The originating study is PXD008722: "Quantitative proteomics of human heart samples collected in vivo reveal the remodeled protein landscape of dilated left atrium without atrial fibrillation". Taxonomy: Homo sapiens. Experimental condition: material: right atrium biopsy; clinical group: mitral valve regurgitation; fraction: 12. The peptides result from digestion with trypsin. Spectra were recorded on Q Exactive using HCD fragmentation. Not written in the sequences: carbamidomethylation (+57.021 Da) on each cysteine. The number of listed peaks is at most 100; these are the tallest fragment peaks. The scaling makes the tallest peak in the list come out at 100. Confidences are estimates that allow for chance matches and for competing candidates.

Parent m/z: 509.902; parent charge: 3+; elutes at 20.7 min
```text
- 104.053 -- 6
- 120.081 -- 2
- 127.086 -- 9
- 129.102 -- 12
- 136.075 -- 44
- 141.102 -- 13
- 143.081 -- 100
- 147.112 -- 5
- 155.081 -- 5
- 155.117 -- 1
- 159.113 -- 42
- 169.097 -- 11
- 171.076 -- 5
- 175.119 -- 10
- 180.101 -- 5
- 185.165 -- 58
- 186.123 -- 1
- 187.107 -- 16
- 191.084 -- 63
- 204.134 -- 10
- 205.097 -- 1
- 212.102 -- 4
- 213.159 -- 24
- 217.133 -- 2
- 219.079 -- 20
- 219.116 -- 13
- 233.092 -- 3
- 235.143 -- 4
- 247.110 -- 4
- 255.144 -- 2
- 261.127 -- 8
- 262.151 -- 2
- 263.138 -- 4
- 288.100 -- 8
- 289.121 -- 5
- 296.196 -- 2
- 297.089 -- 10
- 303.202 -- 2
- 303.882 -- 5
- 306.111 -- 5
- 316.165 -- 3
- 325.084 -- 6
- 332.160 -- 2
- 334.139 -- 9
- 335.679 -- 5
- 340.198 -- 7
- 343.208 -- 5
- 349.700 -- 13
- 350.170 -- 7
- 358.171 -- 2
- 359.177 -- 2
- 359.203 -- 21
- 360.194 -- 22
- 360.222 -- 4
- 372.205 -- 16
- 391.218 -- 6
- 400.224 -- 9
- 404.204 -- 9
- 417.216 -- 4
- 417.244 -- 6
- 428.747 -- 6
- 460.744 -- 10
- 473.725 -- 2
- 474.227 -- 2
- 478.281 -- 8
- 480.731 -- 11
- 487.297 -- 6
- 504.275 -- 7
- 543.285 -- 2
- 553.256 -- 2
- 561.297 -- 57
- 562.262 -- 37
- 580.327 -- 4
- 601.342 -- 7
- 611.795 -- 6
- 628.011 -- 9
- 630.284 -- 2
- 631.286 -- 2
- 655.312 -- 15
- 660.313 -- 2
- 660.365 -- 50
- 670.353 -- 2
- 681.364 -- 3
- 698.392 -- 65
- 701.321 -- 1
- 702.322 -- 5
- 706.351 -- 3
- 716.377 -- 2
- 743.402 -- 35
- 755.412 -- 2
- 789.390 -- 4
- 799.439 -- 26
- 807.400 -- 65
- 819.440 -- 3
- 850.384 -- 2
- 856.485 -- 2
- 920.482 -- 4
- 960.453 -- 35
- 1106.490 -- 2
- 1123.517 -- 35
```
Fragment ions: no assignments
Putative IDs: unidentified
Precursor neutral mass: 1526.684 Da